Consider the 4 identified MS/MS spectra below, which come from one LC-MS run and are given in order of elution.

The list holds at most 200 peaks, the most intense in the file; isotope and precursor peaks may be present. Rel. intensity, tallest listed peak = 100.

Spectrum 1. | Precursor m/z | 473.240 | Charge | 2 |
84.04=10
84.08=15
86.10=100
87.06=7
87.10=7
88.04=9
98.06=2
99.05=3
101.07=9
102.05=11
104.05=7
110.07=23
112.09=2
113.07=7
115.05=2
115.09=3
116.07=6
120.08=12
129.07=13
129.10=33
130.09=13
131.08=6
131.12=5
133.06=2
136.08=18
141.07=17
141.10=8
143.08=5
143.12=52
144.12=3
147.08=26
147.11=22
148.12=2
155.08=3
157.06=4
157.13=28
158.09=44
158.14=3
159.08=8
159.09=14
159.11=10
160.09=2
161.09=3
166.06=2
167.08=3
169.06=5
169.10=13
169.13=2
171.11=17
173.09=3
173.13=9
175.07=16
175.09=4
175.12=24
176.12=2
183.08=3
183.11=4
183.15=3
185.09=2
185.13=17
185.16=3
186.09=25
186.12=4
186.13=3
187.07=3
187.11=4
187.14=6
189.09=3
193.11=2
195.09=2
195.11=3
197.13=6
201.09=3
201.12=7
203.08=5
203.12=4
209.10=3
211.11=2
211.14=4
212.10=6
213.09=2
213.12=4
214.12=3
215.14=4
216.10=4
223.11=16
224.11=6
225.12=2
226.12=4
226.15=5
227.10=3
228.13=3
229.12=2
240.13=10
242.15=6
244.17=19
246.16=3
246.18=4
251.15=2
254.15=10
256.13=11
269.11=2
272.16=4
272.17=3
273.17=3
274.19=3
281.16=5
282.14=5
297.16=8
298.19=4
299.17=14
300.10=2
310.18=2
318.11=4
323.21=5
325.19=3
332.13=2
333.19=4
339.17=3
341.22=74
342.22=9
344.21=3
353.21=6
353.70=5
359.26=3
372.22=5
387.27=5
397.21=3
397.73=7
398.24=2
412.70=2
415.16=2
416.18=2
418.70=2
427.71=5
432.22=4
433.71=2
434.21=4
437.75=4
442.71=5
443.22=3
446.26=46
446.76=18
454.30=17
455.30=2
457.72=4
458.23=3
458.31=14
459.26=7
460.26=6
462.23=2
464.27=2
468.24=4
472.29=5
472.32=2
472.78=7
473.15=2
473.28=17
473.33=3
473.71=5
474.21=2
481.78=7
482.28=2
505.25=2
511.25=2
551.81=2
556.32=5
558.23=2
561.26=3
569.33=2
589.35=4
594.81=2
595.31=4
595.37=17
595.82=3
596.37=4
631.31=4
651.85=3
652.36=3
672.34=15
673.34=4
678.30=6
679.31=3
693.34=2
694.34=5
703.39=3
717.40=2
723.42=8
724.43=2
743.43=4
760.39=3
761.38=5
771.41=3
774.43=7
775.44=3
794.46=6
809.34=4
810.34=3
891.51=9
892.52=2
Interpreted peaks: 147.11 [y1 +K], 244.17 [y2 +P], 341.22 [y3 +P], 454.30 [y4 +I], 569.33 [y5 +D], 672.34 [y6 +C], 771.41 [y7 +V], 175.07 [b2 +SS], 129.10 [y1-H2O], 130.09 [y1-NH3], 226.15 [y2-H2O], 323.21 [y3-H2O], 157.06 [b2-H2O], 256.13 [b3-H2O], 147.08 [a2], 318.11 [internal-VCD], 332.13 [internal-CDI], 84.08 [immonium K-NH3], 86.10 [immonium L/I], 88.04 [immonium D], 87.10 [immonium L/I isotope], 148.12 [y1 isotope], 342.22 [y3 isotope], 455.30 [y4 isotope], 673.34 [y6 isotope]
Suggested sequence: SSVCDIPPK (almost certain, 99%)
Calculated monoisotopic mass: 944.4637 Da | Precursor neutral mass: 944.465 Da

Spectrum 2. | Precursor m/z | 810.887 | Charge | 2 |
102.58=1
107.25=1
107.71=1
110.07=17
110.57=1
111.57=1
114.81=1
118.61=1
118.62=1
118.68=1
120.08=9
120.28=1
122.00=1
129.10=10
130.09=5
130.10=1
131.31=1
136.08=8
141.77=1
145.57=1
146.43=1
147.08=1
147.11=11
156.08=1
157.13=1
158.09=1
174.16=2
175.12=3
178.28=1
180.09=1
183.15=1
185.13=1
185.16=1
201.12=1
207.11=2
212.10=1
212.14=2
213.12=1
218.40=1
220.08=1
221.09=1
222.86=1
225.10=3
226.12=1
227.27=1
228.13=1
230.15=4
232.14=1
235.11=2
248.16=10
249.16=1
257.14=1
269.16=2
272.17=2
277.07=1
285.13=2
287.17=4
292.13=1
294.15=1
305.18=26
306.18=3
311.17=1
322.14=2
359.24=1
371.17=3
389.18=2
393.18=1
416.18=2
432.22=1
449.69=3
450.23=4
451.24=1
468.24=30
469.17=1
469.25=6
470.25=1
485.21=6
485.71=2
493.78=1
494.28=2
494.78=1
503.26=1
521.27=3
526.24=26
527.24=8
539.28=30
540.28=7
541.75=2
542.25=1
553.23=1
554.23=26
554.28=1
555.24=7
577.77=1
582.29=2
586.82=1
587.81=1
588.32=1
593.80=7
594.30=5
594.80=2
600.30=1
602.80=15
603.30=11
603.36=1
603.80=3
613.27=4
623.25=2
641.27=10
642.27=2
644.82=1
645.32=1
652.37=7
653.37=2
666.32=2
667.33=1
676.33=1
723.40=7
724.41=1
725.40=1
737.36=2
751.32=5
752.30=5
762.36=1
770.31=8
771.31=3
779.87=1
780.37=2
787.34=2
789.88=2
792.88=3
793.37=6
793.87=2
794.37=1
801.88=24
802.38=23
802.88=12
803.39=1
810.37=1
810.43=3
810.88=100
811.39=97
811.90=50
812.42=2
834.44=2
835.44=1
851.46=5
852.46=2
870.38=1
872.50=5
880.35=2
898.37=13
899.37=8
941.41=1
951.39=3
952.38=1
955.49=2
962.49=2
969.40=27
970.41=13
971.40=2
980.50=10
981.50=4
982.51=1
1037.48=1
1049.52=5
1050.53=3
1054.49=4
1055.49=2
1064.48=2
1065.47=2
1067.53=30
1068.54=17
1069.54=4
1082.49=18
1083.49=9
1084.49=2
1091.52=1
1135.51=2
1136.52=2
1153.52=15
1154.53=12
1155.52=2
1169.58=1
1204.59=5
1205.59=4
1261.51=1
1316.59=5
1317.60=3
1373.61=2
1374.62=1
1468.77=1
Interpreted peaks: 147.11 [y1 +K], 248.16 [y2 +T], 305.18 [y3 +G], 468.24 [y4 +Y], 539.28 [y5 +A], 652.37 [y6 +I], 723.40 [y7 +A], 851.46 [y8 +Q], 980.50 [y9 +E], 1067.53 [y10 +S], 1204.59 [y11 +H], 602.80 [y11^2+], 676.33 [y12^2+ +F], 554.23 [b5], 641.27 [b6 +S], 770.31 [b7 +E], 898.37 [b8 +Q], 449.69 [b8^2+], 969.40 [b9 +A], 485.21 [b9^2+], 1082.49 [b10 +I], 541.75 [b10^2+], 1153.52 [b11 +A], 1316.59 [b12 +Y], 1373.61 [b13 +G], 129.10 [y1-H2O], 130.09 [y1-NH3], 230.15 [y2-H2O], 287.17 [y3-H2O], 450.23 [y4-H2O], 521.27 [y5-H2O], 962.49 [y9-H2O], 1049.52 [y10-H2O], 593.80 [y11-H2O^2+], 667.33 [y12-H2O^2+], 623.25 [b6-H2O], 752.30 [b7-H2O], 880.35 [b8-H2O], 951.39 [b9-H2O], 952.38 [b9-NH3], 1064.48 [b10-H2O], 1135.51 [b11-H2O], 526.24 [a5], 613.27 [a6], 870.38 [a8], 941.41 [a9], 1054.49 [a10], 801.88 [precursor-H2O^2+], 810.88 [precursor^2+], 157.13 [internal-AI-CO], 185.13 [internal-AI], 207.11 [internal-AY-CO], 221.09 [internal-YG], 225.10 [internal-HS], 235.11 [internal-AY], 257.14 [internal-FH-CO], 285.13 [internal-FH], 292.13 [internal-AYG], 322.14 [internal-YGT], 393.18 [internal-AYGT], 416.18 [internal-SEQA], 110.07 [immonium H], 120.08 [immonium F], 136.08 [immonium Y], 130.10 [y1-H2O isotope], 249.16 [y2 isotope], 306.18 [y3 isotope], 451.24 [y4-H2O isotope], 469.25 [y4 isotope], 470.25 [y4 2nd isotope], 485.71 [b9^2+ isotope], 527.24 [a5 isotope], 540.28 [y5 isotope], 542.25 [b10^2+ isotope], 555.24 [b5 isotope], 594.30 [y11-H2O^2+ isotope], 594.80 [y11-H2O^2+ 2nd isotope], 603.30 [y11^2+ isotope], 603.80 [y11^2+ 2nd isotope], 642.27 [b6 isotope], 653.37 [y6 isotope], 724.41 [y7 isotope], 725.40 [y7 2nd isotope], 771.31 [b7 isotope], 802.38 [precursor-H2O^2+ isotope], 802.88 [precursor-H2O^2+ 2nd isotope], 803.39 [precursor-H2O^2+ 3rd isotope], 811.39 [precursor^2+ isotope], 852.46 [y8 isotope], 899.37 [b8 isotope], 970.41 [b9 isotope], 981.50 [y9 isotope], 982.51 [y9 2nd isotope], 1050.53 [y10-H2O isotope], 1055.49 [a10 isotope], 1065.47 [b10-H2O isotope], 1068.54 [y10 isotope], 1069.54 [y10 2nd isotope], 1083.49 [b10 isotope], 1084.49 [b10 2nd isotope], 1136.52 [b11-H2O isotope], 1154.53 [b11 isotope], 1155.52 [b11 2nd isotope], 1205.59 [y11 isotope], 1317.60 [b12 isotope], 1374.62 [b13 isotope]
Suggested sequence: (pyro)-QGTFHSEQAIAYGTK (almost certain, 99%)
Calculated monoisotopic mass: 1619.7580 Da | Precursor neutral mass: 1619.759 Da

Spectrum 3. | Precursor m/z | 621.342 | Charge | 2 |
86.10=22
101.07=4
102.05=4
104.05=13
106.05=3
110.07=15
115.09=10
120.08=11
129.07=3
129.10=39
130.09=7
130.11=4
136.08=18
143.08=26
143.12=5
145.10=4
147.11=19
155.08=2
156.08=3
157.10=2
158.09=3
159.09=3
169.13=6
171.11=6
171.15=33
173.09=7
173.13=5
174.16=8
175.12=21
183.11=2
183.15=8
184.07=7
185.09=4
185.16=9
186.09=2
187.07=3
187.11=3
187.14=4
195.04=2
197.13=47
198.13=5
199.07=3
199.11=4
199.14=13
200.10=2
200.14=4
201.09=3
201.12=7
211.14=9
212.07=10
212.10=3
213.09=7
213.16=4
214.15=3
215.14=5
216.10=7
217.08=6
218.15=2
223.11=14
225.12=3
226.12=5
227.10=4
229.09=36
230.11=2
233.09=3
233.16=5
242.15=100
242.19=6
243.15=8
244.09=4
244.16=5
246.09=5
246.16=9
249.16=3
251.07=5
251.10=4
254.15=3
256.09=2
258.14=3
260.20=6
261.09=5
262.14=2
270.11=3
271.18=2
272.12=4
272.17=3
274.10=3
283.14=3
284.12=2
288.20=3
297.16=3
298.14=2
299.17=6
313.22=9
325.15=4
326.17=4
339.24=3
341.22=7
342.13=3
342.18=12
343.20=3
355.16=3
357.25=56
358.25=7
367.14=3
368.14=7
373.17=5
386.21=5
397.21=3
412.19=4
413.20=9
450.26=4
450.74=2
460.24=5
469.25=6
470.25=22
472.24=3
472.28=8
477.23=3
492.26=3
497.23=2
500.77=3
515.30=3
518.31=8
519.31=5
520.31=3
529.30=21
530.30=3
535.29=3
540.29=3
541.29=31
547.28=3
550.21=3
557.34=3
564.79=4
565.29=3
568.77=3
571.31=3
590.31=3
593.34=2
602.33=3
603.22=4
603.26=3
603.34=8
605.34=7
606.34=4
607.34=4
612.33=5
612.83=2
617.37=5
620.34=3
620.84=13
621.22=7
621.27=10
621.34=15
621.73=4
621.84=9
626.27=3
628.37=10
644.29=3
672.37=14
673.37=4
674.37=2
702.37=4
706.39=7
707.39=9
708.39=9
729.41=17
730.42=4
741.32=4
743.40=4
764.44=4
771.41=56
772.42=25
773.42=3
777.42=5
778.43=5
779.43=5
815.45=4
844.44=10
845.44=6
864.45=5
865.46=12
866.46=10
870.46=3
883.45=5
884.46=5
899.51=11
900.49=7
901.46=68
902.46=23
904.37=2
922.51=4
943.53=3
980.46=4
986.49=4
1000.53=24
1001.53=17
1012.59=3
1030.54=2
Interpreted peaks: 147.11 [y1 +K], 260.20 [y2 +L], 357.25 [y3 +P], 472.28 [y4 +D], 529.30 [y5 +G], 628.37 [y6 +V], 729.41 [y7 +T], 844.44 [y8 +D], 901.46 [y9 +G], 1000.53 [y10 +V], 500.77 [y10^2+], 143.08 [b2 +AA], 242.15 [b3 +V], 341.22 [b4 +V], 129.10 [y1-H2O], 130.09 [y1-NH3], 242.19 [y2-H2O], 339.24 [y3-H2O], 883.45 [y9-H2O], 541.29 [y11-H2O^2+], 115.09 [a2], 214.15 [a3], 313.22 [a4], 621.34 [precursor^2+], 256.09 [internal-GDT-H2O], 258.14 [internal-TVG], 270.11 [internal-GDP], 272.12 [internal-VGD], 274.10 [internal-GDT], 326.17 [internal-DPL], 373.17 [internal-VGDT], 86.10 [immonium L/I], 130.11 [y1-H2O isotope], 243.15 [b3 isotope], 358.25 [y3 isotope], 530.30 [y5 isotope], 621.84 [precursor^2+ isotope], 730.42 [y7 isotope], 845.44 [y8 isotope], 884.46 [y9-H2O isotope], 902.46 [y9 isotope], 1001.53 [y10 isotope]
Suggested sequence: AAVVGDTVGDPLK (almost certain, 99%)
Calculated monoisotopic mass: 1240.6663 Da | Precursor neutral mass: 1240.669 Da

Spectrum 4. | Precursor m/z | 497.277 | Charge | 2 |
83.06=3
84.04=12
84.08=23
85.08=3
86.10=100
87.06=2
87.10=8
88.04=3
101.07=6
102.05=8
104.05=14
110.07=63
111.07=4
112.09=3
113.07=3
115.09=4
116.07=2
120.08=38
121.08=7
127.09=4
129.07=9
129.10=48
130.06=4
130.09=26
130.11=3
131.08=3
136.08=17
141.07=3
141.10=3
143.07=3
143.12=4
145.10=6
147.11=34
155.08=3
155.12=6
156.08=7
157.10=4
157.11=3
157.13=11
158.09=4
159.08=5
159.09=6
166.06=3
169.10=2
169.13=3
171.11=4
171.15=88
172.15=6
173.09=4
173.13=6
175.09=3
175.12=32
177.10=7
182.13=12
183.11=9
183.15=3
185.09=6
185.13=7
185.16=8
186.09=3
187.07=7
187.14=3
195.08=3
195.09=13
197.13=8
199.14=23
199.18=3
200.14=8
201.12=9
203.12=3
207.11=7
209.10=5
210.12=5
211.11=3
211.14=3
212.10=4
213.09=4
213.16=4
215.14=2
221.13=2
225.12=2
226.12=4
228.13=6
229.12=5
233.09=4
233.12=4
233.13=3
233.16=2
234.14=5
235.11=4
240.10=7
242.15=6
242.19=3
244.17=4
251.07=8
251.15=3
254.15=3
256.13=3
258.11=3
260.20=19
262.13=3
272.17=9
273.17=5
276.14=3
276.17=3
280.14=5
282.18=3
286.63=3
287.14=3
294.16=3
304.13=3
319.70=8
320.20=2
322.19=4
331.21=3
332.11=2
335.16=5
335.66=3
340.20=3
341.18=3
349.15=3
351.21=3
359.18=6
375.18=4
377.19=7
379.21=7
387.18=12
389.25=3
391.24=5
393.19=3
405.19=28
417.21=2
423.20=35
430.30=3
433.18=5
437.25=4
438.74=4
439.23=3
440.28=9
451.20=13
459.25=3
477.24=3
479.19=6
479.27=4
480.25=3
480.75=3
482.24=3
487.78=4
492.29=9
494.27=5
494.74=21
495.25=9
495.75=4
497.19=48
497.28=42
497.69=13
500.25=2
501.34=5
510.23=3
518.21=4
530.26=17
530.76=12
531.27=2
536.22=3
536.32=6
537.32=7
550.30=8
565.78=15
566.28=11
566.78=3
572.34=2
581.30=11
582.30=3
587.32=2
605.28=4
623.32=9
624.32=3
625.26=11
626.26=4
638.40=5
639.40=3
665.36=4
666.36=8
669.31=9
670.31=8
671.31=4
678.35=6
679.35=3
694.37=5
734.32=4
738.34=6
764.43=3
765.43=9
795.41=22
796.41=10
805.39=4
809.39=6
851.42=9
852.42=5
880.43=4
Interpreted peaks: 147.11 [y1 +K], 260.20 [y2 +L], 391.24 [y3 +M], 492.29 [y4 +T], 623.32 [y5 +M], 694.37 [y6 +A], 795.41 [y7 +T], 199.14 [b2 +VV], 129.10 [y1-H2O], 130.09 [y1-NH3], 242.19 [y2-H2O], 438.74 [y8-H2O^2+], 282.18 [b3-H2O], 171.15 [a2], 304.13 [internal-TAM], 84.08 [immonium K-NH3], 86.10 [immonium L/I], 104.05 [immonium M], 85.08 [immonium K-NH3 isotope], 87.10 [immonium L/I isotope], 130.11 [y1-H2O isotope], 172.15 [a2 isotope], 439.23 [y8-H2O^2+ isotope], 624.32 [y5 isotope], 796.41 [y7 isotope]
Suggested sequence: VVTAMTMLK (almost certain, 99%)
Calculated monoisotopic mass: 992.5399 Da | Precursor neutral mass: 992.539 Da

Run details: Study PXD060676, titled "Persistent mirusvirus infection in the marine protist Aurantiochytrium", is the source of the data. Cell pellets lysed in NP-40/deoxycholate buffer, benzonase-treated, SDS/DTT denatured, alkylated, bead-based (SP3-like) cleanup, trypsin/Lys-C digestion, SPE desalting; nanoLC C18 on Orbitrap Fusion Lumos, DDA or DIA with three gas-phase m/z range injections. The sample: organism: Aurantiochytrium limacinum; strain: ATCC MYA-1381. The proteins had been digested by trypsin. Recorded with HCD fragmentation (instrument: Orbitrap Fusion Lumos).